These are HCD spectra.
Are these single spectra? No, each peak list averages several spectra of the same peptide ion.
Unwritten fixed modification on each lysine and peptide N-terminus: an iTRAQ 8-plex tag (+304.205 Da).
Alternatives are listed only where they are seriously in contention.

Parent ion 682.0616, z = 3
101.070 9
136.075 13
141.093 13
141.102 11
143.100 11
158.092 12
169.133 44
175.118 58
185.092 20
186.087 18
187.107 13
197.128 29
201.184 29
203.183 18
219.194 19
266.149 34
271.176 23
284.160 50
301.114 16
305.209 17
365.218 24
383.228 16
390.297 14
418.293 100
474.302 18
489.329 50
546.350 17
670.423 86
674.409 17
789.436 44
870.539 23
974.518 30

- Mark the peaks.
  175.118 -> y1, 474.302 -> y4, 670.423 -> y6, 870.539 -> y8, 418.293 -> b1, 489.329 -> b2, 546.350 -> b3, 674.409 -> b4, 789.436 -> b5, 974.518 -> b7, 158.092 -> y1-17, 271.176 -> y2-17, 390.297 -> a1, 169.133 -> VP-28 internal, 186.087 -> GQ internal, 187.107 -> VS internal, 197.128 -> VP internal, 266.149 -> PVS-18 internal, 284.160 -> PVS internal, 301.114 -> GQD internal, 383.228 -> VPVS internal, 101.070 -> immonium Q, 305.209 -> tag ion

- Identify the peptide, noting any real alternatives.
  LAGQDANVTTVPVSVLR, probability 0.99

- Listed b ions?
  b1, b2, b3, b4, b5 and b7.

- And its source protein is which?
  Protein HIGH CHLOROPHYLL FLUORESCENCE PHENOTYPE 244, chloroplastic (HCF244, O65502), residues 298 to 314.